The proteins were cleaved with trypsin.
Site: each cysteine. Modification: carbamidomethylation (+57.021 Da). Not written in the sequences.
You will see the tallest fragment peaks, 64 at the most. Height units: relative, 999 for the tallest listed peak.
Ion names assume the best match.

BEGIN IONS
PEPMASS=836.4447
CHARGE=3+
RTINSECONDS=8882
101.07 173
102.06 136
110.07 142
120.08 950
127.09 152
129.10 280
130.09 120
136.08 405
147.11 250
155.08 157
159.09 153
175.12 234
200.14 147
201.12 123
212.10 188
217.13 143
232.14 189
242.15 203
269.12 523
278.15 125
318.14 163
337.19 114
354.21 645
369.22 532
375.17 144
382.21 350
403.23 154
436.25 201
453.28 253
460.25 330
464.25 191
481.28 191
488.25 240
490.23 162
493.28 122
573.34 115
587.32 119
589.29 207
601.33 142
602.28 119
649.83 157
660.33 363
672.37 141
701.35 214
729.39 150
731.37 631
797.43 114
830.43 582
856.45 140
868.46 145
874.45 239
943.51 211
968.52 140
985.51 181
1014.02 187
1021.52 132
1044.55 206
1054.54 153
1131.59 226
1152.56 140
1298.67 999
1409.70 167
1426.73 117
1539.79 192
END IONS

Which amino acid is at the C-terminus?
Lysine (K).

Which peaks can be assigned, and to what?
y1 +K (147.11), y2 +M (278.15), y6 (797.43), y7 +A (868.46), y9 +AD (1054.54), y11 +PF (1298.67), y11(2+) (649.83), y12 +Q (1426.73), y13 +L (1539.79), y18(2+) (1014.02), b2 +GP (155.08), b3 +N (269.12), b4 +I (382.21), b5 +V (481.28), b10 (968.52), b19(2+) (985.51), y1-18 (129.10), y1-17 (130.09), y12-17 (1409.70), b5-17 (464.25), a2 (127.09), a4 (354.21), a5 (453.28), p-18(3+) (830.43), int PN (212.10), int LQ (242.15), int GPY (318.14), int GPYG (375.17), int PYGILQ (672.37), imm(Q) (101.07), imm(F) (120.08), imm(Y) (136.08)

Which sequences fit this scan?
GPNIVGPYGILQPFADAMKLFMK
Confidence: firm

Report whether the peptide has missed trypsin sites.
The sequence shows 1: after K19.